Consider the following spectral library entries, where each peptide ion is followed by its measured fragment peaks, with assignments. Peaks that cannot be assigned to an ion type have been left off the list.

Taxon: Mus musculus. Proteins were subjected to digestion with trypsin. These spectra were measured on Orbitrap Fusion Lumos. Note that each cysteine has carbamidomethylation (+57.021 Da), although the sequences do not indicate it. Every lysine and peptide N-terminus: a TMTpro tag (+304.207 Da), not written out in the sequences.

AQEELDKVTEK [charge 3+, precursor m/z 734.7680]
305.2181; 698 (tag ion)
376.2540; 486 (b1)
451.3231; 999 (y1)
681.4143; 463 (y3)
762.4005; 260 (b4)
780.4839; 251 (y4)
990.5132; 513 (b6)
Reliability: 0.99